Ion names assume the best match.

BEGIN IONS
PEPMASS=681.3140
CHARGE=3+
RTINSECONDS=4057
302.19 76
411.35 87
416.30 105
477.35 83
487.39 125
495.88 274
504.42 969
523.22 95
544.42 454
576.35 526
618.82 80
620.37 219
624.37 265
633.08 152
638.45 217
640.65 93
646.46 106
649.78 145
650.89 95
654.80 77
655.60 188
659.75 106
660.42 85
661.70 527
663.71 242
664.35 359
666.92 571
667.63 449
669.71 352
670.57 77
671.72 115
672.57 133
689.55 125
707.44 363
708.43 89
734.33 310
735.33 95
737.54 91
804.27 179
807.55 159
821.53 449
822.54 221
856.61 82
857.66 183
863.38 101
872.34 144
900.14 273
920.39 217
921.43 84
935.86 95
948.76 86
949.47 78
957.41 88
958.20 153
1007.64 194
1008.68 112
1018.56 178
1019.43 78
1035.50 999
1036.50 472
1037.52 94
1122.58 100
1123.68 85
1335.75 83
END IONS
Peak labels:
* 487.39 = y4
* 544.42 = y5 +G
* 707.44 = y6 +Y
* 821.53 = y7 +N
* 411.35 = y7++
* 1007.64 = y8 +W
* 504.42 = y8++
* 1122.58 = y9 +D
* 654.80 = y10++ +W
* 857.66 = y13++ +YQN
* 935.86 = y14++ +R
* 624.37 = y14+++
* 620.37 = b4
* 734.33 = b5 +N
* 920.39 = b6 +W
* 1035.50 = b7 +D
* 1335.75 = b9 +WN
* 856.61 = b12++ +YGR
* 900.14 = b13++ +S
* 948.76 = b14++ +P
* 708.43 = y6 isotope
* 735.33 = b5 isotope
* 822.54 = y7 isotope
* 921.43 = b6 isotope
* 1008.68 = y8 isotope
* 1036.50 = b7 isotope
* 1123.68 = y9 isotope
Potential peptides:
1. [Carbamyl]-ERYQNWDWNYGRSPK	80%
Measured neutral mass: 2040.920 Da

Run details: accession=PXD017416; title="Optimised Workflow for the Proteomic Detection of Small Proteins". The sample was taken from Bacillus subtilis subsp. subtilis str. 168. Recorded for this sample: strain: 168 trp+; material: cells; extract: Lys-C digest; method: LTQ Orbitrap Elite, CID. The technique used to fragment the peptides was CID. Low-resolution MS/MS; allow 0.5 m/z on fragment masses.